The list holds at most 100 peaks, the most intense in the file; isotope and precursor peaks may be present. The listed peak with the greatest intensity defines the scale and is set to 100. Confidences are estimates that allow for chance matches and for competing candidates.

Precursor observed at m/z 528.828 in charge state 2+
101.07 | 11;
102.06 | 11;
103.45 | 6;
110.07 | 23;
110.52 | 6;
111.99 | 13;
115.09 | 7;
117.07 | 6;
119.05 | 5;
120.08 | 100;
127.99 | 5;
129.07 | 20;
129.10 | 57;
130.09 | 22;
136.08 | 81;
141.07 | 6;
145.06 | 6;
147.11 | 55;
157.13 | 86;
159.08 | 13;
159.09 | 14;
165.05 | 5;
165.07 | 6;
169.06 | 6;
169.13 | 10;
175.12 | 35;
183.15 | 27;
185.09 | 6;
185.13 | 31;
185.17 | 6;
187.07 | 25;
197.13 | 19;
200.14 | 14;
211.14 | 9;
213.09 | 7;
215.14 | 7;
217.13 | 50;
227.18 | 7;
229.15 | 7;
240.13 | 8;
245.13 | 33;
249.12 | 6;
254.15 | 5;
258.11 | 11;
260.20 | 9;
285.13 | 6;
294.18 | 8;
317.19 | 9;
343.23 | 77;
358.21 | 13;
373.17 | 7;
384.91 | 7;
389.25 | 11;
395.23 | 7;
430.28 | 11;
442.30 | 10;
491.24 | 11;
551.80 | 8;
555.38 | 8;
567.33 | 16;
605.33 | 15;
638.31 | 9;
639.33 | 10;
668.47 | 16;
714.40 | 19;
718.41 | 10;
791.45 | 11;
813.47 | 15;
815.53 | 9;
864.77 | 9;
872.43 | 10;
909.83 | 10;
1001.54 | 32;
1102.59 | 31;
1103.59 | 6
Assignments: 117.07 = a2; 120.08 = immonium F; 129.10 = y1-H2O; 130.09 = y1-NH3; 145.06 = b2; 147.11 = y1; 229.15 = y2-NH3; 343.23 = y3; 358.21 = internal PFL; 442.30 = y4; 555.38 = y5; 668.47 = y6; 815.53 = y7
Hits:
- GSPFLIVPVK, 0.99
Modified residues: none; Matched intensity: 29%; Source protein: CarB (TPE_2487, S6A950); Location: 327-336
Probable co-eluting peptide: IAGELTSTVFHIAAR, charge 3, m/z 529.30; its peaks: 175.12 = y1; 185.13 = b2; 317.19 = y3; 430.28 = y4; 567.33 = y5; 714.40 = y6; 813.47 = y7

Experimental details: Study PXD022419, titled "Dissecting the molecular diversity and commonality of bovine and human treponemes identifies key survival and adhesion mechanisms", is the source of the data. The sample: organism: Treponema pedis; material: cell pellet. The digesting enzyme was trypsin. MS used: Q Exactive.